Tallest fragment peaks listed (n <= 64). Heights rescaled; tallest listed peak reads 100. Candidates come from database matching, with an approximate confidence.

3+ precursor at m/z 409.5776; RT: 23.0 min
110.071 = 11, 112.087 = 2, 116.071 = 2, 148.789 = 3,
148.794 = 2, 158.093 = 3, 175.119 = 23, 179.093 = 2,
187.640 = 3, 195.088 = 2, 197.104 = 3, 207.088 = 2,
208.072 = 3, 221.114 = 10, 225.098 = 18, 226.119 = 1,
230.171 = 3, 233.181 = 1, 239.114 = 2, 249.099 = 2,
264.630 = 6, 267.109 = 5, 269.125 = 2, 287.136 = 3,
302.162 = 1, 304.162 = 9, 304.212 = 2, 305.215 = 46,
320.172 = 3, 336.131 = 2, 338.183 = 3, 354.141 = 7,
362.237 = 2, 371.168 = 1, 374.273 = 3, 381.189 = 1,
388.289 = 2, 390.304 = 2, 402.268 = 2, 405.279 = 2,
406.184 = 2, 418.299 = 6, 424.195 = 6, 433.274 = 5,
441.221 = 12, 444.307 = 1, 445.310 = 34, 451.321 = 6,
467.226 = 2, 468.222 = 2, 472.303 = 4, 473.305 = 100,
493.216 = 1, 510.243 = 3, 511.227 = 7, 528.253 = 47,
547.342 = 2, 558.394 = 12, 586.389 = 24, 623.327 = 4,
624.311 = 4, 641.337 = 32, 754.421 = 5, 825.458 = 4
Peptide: [TMTpro]-PAILSHER
Match probability: 99%
Modifications: a TMTpro tag on the N-terminus; Elemental formula: C48[13C]7H92N14[15N]2O15; Calculated mass: 1225.7104 Da; Share of listed intensity explained: 87%; Bond coverage: 7 of 7; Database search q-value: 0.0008; Protein: Long-chain fatty acid transport protein 5 (Slc27a5, Q4LDG0); Organism: Mus musculus; Residues the ladder does not order: none
Identified fragments: b(2) at 473.305, y(4) at 528.253, intact tag at 305.215, a(2) at 445.310, y(5) at 641.337, b(3) at 586.389, y(1) at 175.119, int(SH) at 225.098, a(3) at 558.394, y(3) at 441.221, imm H at 110.071, y(3) 2+ at 221.114, y(2) at 304.162, y(4)-NH3 at 511.227, int(SHE) at 354.141, y(3)-NH3 at 424.195, y(4) 2+ at 264.630, y(6) at 754.421, int(HE) at 267.109, y(7) at 825.458, y(5)-NH3 at 624.311, y(5)-H2O at 623.327, int(SH-CO) at 197.104, a(1) at 374.273, int(LSH) at 338.183, y(4)-H2O at 510.243, int(LSH-H2O) at 320.172, y(2)-NH3 at 287.136, y(1)-NH3 at 158.093, int(SH-H2O) at 207.088, int(LSHE) at 467.226, b(1) at 402.268, int(HE-CO) at 239.114, imm R-NH3 at 112.087, int(SHE-H2O) at 336.131, int(HE-H2O) at 249.099

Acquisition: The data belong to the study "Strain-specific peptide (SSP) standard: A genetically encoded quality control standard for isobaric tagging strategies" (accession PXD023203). The sample analysed here came from Mus musculus. The sample: material: liver; mixed channels: liver from 8 mouse strains (129S1/SvImJ, A/J, C57BL/6J, CAST/EiJ, NOD/ShiLtJ, NZO/HlLtJ, PWK/PhJ, WSB/EiJ). Peptides were generated by digestion with trypsin. Instrument used: Orbitrap Eclipse. Fragmentation used: HCD.